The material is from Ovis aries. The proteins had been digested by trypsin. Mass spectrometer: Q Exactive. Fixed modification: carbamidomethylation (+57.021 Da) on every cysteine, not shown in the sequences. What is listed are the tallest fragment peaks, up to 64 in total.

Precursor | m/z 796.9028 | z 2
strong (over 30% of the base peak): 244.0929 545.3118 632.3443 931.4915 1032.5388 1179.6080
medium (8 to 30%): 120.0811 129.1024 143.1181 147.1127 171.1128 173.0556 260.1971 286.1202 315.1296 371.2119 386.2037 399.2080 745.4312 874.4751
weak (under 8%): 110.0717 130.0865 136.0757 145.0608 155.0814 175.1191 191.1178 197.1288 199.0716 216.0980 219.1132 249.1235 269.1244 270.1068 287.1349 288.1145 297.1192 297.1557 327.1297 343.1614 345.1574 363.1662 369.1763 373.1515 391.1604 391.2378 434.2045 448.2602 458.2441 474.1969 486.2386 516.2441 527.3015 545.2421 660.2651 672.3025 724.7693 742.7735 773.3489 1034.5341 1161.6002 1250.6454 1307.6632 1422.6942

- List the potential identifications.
  1. VAN(deam)GAFTGEISPGMIK: confident, 99%

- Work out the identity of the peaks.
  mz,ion
120.0811,immonium F
129.1024,y(1)-18
130.0865,y(1)-17
143.1181,a(2)
145.0608,N(deam)G-28 internal
147.1127,y(1)
155.0814,PG internal
171.1128,b(2)
173.0556,N(deam)G internal
191.1178,AF-28 internal
219.1132,AF internal
244.0929,AN(deam)G internal
249.1235,FT internal
260.1971,y(2)
286.1202,PGM internal
315.1296,AN(deam)GA internal
343.1614,b(4)
373.1515,SPGM internal
391.1604,N(deam)GAF internal
391.2378,y(3)
399.2080,PGMI internal
448.2602,y(4)
545.3118,y(5)
632.3443,y(6)
745.4312,y(7)
874.4751,y(8)
931.4915,y(9)
1032.5388,y(10)
1161.6002,y(11)-18
1179.6080,y(11)
1250.6454,y(12)
1307.6632,y(13)
1422.6942,y(14)

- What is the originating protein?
  Triosephosphate isomerase (TPI1, A0A6M6R7Y5), residues 107 to 122 (shared; other genes: 1).